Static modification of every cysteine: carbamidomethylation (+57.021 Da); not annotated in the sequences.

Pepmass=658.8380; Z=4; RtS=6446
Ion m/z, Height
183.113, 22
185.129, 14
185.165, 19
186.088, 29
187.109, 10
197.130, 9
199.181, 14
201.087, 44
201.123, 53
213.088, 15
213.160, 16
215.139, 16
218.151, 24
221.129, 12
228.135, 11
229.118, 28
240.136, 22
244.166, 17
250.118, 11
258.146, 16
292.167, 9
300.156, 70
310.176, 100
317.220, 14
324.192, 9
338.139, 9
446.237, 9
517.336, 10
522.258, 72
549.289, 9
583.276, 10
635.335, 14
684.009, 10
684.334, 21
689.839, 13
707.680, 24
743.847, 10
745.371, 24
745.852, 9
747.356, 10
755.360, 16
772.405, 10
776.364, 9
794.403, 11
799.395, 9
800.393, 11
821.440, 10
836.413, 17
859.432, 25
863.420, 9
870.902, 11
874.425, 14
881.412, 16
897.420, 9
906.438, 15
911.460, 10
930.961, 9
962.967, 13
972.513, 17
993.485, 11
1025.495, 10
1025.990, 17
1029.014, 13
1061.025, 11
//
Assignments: y2+ 310.176, y4+ 522.258, y5+ 635.335, y6+ 772.405, y7+ 859.432, y8+ 972.513, y15++ 911.460, y18++ 1025.495, y18+++ 684.009, y19++ 1061.025, y19+++ 707.680, y20+++ 745.371, b3+ 300.156, b18++ 930.961, y2-H2O+ 292.167, y6-NH3+ 755.360, y19-CH4SO++ 1029.014, b9-NH3+ 794.403, y18++ isotope 1025.990
Putative peptide: VAEVLANGGHDVTM[+15.9949]IHLSHLPDYK
P(correct): 0.90
Modifications: oxidation on M14
Molecular formula: C116H182N32O36S
Mass error: +4.3 ppm
Matched intensity: 41%
Backbone bonds with an ion: 11 of 23
From protein: UDP-glucuronosyltransferase (ugt-62, Q21603)
Location: 37-60
Precursor neutral mass: 2631.323 Da
Residues whose order the peaks leave open: V1-E3, N7-G9, H10-H16, P21-D22, Y23-K24

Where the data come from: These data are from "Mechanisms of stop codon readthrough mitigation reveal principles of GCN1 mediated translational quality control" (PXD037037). The study covers Caenorhabditis elegans and Homo sapiens. Proteins were subjected to digestion with trypsin. Peptides were fragmented with HCD and the spectra were recorded on Q Exactive HF.